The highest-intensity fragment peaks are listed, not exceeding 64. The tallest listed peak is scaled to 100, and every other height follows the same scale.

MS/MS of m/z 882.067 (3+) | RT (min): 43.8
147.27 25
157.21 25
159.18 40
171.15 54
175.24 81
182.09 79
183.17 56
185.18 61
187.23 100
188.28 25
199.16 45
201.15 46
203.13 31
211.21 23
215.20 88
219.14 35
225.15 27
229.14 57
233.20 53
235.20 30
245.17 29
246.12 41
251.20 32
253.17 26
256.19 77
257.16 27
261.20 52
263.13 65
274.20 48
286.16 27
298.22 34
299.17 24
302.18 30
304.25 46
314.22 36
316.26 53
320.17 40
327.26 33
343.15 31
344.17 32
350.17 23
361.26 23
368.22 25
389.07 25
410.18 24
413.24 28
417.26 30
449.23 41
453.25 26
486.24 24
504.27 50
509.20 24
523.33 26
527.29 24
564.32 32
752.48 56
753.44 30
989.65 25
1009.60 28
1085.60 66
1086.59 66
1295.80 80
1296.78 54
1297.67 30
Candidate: SSVISADDLPSGFDDEEQSTFIER
Match confidence: strong
Mods: none
Molecular formula: C112H170N28O46
Backbone bonds with an ion: 7 of 23
Source protein: NPC intracellular cholesterol transporter 1 isoform X1 (LOC552375, A0A7M7MRQ0)
Residues: 362-385
Species: Apis mellifera
Labelled peaks: 175.24 = y1 +R; 304.25 = y2 +E; 417.26 = y3 +I; 564.32 = y4 +F; 752.48 = y6 +ST; 1009.60 = y8 +EQ; 274.20 = b3 +SSV; 286.16 = y2-H2O; 256.19 = b3-H2O; 527.29 = b6-H2O; 157.21 = y1-H2O or b2-H2O; 753.44 = y6 13C

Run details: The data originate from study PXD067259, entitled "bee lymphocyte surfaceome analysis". The sample was obtained from Apis mellifera. Recorded for this sample: material: hemocytes; extract: cell-surface tryptic shaving peptides. The proteins underwent trypsin digestion. Instrument: Orbitrap Exploris 240 (fragmentation by HCD). Low-resolution MS/MS; allow 0.5 m/z on fragment masses.